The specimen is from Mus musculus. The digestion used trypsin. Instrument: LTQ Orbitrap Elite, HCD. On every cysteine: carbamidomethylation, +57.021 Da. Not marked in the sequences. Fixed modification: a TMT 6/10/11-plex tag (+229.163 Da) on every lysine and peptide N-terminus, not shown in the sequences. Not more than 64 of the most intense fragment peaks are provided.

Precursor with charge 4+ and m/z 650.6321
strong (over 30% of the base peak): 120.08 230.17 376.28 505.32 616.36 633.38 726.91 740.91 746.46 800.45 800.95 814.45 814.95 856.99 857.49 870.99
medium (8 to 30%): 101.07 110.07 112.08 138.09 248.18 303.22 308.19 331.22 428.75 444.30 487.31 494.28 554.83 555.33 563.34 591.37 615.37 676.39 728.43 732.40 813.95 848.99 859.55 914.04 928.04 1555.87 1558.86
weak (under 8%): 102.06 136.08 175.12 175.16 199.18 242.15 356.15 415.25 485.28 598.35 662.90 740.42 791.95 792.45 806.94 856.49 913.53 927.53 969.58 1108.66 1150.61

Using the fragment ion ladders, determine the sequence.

Precursor at m/z 650.6321 and 4+, hence neutral mass 2598.499 Da.

y ions in order from the C-terminus, measured from water plus a proton (19.018):
y1 376.28: +357.26 = K(+229.16)
y2 505.32: +129.04 = E
y3 633.38: +128.06 = Q
y4 746.46: +113.08 = L/I
y5 859.55: +113.09 = L/I
Whole peptide (MH+) minus the last y ion: 1739.96 = an unread stretch

Start at 1.007 (a proton) and follow the b series from the N-terminus:
b1 331.22: +330.21 = T with the terminal +229.16
b2 444.30: +113.08 = L/I
b3 591.37: +147.07 = F
b4 728.43: +137.06 = H
b5 856.49: +128.06 = Q
b6 969.58: +113.09 = L/I

Joining the ladders at b 969.58 and y 859.55: 771.38 = an unread stretch

These steps get as far as TLFHQL[771.38 Da]LLQEK, leaving the gaps open. L = Leu or Ile.

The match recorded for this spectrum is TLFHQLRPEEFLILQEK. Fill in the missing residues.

771.38 = RPEEFL (calculated 771.392)
Its calculated mass is 2598.494 Da, and the precursor gives 2598.499.

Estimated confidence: 0.99
Assignments: imm(Q) = 101.07; imm(E) = 102.06; imm(H) = 110.07; imm(F) = 120.08; intact tag = 230.17; internal-QL = 242.15; a1 = 303.22; y3-H2O²⁺ = 308.19; b1 = 331.22; internal-PEE = 356.15; y1 = 376.28; b5²⁺ = 428.75; b2 = 444.30; y2-H2O = 487.31; b10³⁺ = 494.28; y2 = 505.32; b7-NH3²⁺ = 554.83; b7-NH3²⁺ iso1 = 555.33; b7²⁺ = 563.34; b3 = 591.37; y3-H2O = 615.37; y3-NH3 = 616.36; y3 = 633.38; b9²⁺ = 676.39; b4 = 728.43; b10-NH3²⁺ = 732.40; b10²⁺ = 740.91; y4 = 746.46; b11²⁺ = 814.45; b11²⁺ iso1 = 814.95; b5 = 856.49; y5 = 859.55; b12²⁺ = 870.99; b13²⁺ = 927.53; y13-NH3²⁺ = 928.04; b6 = 969.58; b7-NH3 = 1108.66